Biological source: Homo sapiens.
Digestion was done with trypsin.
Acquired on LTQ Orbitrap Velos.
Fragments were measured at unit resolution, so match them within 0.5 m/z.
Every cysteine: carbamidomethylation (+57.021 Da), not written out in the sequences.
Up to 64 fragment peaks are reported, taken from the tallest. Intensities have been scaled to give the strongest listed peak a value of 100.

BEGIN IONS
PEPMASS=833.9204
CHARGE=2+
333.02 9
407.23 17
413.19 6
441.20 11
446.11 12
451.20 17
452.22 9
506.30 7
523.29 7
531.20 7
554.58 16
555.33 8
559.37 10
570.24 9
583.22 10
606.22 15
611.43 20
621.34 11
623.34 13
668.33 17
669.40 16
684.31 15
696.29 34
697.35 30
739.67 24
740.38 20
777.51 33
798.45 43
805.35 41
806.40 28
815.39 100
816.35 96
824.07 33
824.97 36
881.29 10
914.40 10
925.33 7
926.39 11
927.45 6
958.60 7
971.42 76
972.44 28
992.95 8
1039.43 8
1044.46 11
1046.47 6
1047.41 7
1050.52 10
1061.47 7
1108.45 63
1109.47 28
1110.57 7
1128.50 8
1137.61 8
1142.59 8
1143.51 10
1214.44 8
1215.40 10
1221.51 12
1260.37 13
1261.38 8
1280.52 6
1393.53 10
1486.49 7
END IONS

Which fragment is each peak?
407.23 = y3 +LLR[Label:13C(6)] | 623.34 = y5 +TD | 914.40 = y7 +QY | 971.42 = y8 +G | 1108.45 = y9 +H | 1221.51 = y10 +I | 611.43 = y10^2 | 1393.53 = y12 +GD | 777.51 = y13^2 +C | 446.11 = b4 | 696.29 = b6 +IH | 881.29 = b8 +GQ | 441.20 = b8^2 | 1044.46 = b9 +Y | 1260.37 = b11 +TD | 1486.49 = b13 +LL | 606.22 = y5-17 | 1128.50 = b10-17 | 531.20 = a5 | 824.97 = precursor-18^2 | 972.44 = y8 13C | 1109.47 = y9 13C | 1261.38 = b11 13C

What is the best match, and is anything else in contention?
ICGDIHGQYTDLLR[Label:13C(6)] - confident

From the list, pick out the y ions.
y3, y5, y7, y8, y9, y10, y12 and y13.